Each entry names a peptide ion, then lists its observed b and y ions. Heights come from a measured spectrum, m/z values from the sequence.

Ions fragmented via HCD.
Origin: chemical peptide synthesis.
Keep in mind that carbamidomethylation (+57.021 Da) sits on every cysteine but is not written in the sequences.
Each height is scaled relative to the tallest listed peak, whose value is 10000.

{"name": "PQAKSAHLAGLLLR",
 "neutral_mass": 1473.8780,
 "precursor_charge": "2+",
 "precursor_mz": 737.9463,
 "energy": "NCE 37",
 "peaks": {"175.119": [5322, "y1"], "226.119": [10000, "b2"], "297.156": [4707, "b3"], "401.287": [610, "y3"], "425.251": [865, "b4"], "446.790": [559, "y8^2+"], "481.264": [571, "b10^2+"], "482.309": [460, "y9^2+"], "571.393": [1439, "y5"], "589.872": [716, "y11^2+"], "625.391": [1577, "y12^2+"], "642.430": [5151, "y6"], "755.514": [4302, "y7"], "833.463": [548, "b8"], "892.573": [4363, "y8"], "963.610": [4370, "y9"], "1050.642": [9282, "y10"], "1178.737": [3271, "y11"], "1249.774": [4612, "y12"]}}

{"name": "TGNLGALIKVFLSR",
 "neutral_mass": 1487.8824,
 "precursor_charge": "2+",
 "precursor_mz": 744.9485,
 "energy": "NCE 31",
 "peaks": {"175.119": [2827, "y1"], "262.151": [685, "y2"], "273.119": [5449, "b3"], "386.203": [775, "b4"], "522.303": [2827, "y4"], "552.350": [1010, "y10^2+"], "608.892": [2147, "y11^2+"], "621.372": [3318, "y5"], "665.914": [1353, "y12^2+"], "694.425": [881, "y13^2+"], "749.467": [6309, "y6"], "862.551": [5825, "y7"], "975.635": [3147, "y8"], "1046.672": [2764, "y9"], "1103.693": [10000, "y10"]}}

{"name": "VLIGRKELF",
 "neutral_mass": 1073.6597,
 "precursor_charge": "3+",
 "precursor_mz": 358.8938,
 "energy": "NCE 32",
 "peaks": {"166.086": [4102, "y1"], "213.160": [659, "b2"], "279.170": [894, "y2"], "375.219": [458, "y6^2+"], "431.761": [3064, "y7^2+"], "488.303": [1428, "y8^2+"], "536.308": [295, "y4"], "692.409": [312, "y5"], "749.430": [10000, "y6"], "862.515": [3213, "y7"]}}

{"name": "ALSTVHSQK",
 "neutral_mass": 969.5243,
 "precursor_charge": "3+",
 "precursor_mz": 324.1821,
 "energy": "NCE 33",
 "peaks": {"147.113": [9287, "y1"], "185.128": [1613, "b2"], "250.135": [3398, "y4^2+"], "275.171": [1404, "y2"], "299.669": [1494, "y5^2+"], "350.193": [1026, "y6^2+"], "362.203": [8506, "y3"], "393.709": [1041, "y7^2+"], "499.262": [10000, "y4"], "598.331": [3345, "y5"], "699.378": [1523, "y6"], "786.410": [1283, "y7"]}}

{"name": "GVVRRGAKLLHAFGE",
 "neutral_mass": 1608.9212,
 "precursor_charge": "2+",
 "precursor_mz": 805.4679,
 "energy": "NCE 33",
 "peaks": {"148.060": [2869, "y1"], "157.097": [795, "b2"], "205.082": [925, "y2"], "412.267": [2343, "b4"], "469.306": [1074, "b9^2+"], "525.848": [1945, "b10^2+"], "560.246": [6235, "y5"], "568.368": [2184, "b5"], "594.378": [10000, "b11^2+"], "629.896": [9932, "b12^2+"], "673.330": [1078, "y6"], "696.426": [909, "b7"], "703.431": [8481, "b13^2+"], "731.941": [4407, "b14^2+"], "824.521": [1588, "b8"], "937.605": [1187, "b9"], "1042.568": [1498, "y10"], "1050.689": [1746, "b10"], "1198.669": [1381, "y11"]}}

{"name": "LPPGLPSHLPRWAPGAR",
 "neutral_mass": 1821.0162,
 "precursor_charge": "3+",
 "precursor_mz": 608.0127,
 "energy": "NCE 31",
 "peaks": {"175.119": [392, "y1"], "211.144": [1132, "b2"], "365.218": [228, "b4"], "400.227": [54, "b8^2+"], "400.230": [54, "y4"], "455.754": [36, "y8^2+"], "478.302": [139, "b5"], "512.296": [34, "y9^2+"], "624.341": [33, "y11^2+"], "657.347": [47, "y6"], "672.868": [2295, "y12^2+"], "729.410": [184, "y13^2+"], "757.921": [753, "y14^2+"], "799.446": [751, "b8"], "806.447": [10000, "y15^2+"], "854.973": [416, "y16^2+"]}}

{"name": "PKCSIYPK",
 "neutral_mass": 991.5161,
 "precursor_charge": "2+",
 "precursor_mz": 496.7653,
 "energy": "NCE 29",
 "peaks": {"147.113": [1663, "y1"], "226.155": [6104, "b2"], "244.166": [9653, "y2"], "386.186": [931, "b3"], "407.229": [2590, "y3"], "448.239": [3762, "y7^2+"], "473.218": [251, "b4"], "586.302": [1078, "b5"], "607.345": [1517, "y5"], "749.365": [4458, "b6"], "767.376": [10000, "y6"], "895.471": [3560, "y7"]}}